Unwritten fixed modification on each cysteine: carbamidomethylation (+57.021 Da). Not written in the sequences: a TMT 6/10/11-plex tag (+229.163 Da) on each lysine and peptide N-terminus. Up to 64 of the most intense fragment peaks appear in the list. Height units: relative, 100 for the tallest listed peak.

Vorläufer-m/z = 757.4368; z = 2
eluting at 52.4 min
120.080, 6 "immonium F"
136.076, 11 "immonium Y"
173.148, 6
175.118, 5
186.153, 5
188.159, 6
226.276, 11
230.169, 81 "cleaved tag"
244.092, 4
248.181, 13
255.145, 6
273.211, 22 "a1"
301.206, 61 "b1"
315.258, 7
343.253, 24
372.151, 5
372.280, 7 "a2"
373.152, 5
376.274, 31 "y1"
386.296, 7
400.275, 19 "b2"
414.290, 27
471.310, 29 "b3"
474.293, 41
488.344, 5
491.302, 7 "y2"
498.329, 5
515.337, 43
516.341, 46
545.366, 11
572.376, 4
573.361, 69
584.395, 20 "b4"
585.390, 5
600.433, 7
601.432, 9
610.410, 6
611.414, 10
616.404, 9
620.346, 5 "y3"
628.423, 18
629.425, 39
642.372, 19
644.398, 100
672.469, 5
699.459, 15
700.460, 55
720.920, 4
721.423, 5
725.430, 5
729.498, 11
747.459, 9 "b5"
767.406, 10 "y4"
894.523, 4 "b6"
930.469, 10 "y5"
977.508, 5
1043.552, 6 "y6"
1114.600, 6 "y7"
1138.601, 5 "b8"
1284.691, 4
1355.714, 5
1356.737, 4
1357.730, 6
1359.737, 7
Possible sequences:
1. AVALYFEDK (0.99)
Modifications: only the fixed ones
Formula: C66[13C]8H114N12[15N]2O19
Bonds covered: 8 of 8
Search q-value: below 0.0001
Species: Homo sapiens
Measured neutral mass: 1512.859 Da
Stretches of unproven order: none

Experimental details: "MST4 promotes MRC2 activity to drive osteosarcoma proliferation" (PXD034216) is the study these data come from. Sample from Homo sapiens. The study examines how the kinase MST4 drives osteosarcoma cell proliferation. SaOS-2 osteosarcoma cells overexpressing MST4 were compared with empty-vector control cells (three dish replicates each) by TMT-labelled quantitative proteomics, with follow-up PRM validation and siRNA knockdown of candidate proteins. Conditions of this sample: strain: SaOS-2; material: osteosarcoma cells; tmt mix: MST4 overexpression and empty vector control, three replicates each. The enzyme used for digestion was trypsin. Precursors were fragmented using HCD; instrument: Orbitrap Fusion.